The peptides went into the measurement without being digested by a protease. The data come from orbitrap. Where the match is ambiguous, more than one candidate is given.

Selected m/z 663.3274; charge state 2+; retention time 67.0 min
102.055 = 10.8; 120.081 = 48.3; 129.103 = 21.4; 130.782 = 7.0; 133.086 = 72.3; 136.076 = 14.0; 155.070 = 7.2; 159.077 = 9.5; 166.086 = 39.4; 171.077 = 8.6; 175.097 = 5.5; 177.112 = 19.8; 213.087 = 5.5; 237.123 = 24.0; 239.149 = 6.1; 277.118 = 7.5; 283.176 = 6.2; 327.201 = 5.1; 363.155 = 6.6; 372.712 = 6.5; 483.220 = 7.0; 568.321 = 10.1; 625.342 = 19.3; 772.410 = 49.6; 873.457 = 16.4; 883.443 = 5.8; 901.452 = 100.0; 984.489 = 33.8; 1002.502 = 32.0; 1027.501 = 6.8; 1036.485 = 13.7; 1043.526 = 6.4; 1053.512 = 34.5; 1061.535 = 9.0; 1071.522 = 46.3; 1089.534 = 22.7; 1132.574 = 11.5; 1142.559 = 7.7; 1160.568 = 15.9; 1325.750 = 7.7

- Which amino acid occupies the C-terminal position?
  F, that is, phenylalanine.

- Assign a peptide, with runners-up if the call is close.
  SPRNLGFETSAF
Chance of being right: 99%

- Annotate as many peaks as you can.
  166.086 = y1+ +F | 237.123 = y2+ +A | 568.321 = b5+ | 625.342 = b6+ +G | 772.410 = b7+ +F | 901.452 = b8+ +E | 1002.502 = b9+ +T | 1089.534 = b10+ +S | 1160.568 = b11+ +A | 883.443 = b8-H2O+ | 984.489 = b9-H2O+ | 1071.522 = b10-H2O+ | 1142.559 = b11-H2O+ | 873.457 = a8+ | 1061.535 = a10+ | 1132.574 = a11+ | 159.077 = SA internal | 277.118 = FE internal | 102.055 = imm(E) | 120.081 = imm(F)

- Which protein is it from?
  Phosphatidylinositol 4-kinase beta (PI4KB, Q9UBF8), residues 697 to 708.

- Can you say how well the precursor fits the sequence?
  Since the calculated m/z is 663.3279, the error works out to -0.7 ppm.

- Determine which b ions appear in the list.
  b5, b6, b7, b8, b9, b10 and b11.